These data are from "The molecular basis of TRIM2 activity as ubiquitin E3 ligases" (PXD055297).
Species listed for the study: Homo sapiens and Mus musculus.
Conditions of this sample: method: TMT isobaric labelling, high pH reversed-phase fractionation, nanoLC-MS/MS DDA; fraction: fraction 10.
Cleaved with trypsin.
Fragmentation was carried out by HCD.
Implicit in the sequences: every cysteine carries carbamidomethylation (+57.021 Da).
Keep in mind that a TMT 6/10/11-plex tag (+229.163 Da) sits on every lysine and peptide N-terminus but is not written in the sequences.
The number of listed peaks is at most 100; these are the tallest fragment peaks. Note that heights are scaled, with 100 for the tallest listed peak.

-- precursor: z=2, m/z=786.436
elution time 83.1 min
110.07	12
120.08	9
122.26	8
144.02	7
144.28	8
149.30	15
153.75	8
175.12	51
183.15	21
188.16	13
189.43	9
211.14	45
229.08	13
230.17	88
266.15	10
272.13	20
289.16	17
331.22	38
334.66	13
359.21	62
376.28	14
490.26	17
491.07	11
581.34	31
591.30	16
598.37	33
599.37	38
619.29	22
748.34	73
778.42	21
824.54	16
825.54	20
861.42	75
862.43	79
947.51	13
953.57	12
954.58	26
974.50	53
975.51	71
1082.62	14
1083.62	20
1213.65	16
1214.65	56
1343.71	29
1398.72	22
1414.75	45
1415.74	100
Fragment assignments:
- y1 +R, 175.12
- y2 +N, 289.16
- y5 +PLV, 598.37
- y7 +LI, 824.54
- y8 +E, 953.57
- y9 +E, 1082.62
- y10 +M, 1213.65
- b1 +E, 359.21
- b2 +M, 490.26
- b3 +E, 619.29
- b4 +E, 748.34
- b5 +L, 861.42
- b6 +I, 974.50
- y2-17, 272.13
- y5-17, 581.34
- a1, 331.22
- a3, 591.30
- internal IP-28, 183.15
- internal IP, 211.14
- tag ion, 230.17
- b5+i, 862.43
Sequence: EMEELIPLVNR, 99%
Chemical formula: C66[13C]4H119N16[15N]O21S
Theoretical neutral mass: 1570.8592 Da
Explained intensity: 57%
Backbone bonds with an ion: 8 of 10
Residues whose order the peaks leave open: P7-V9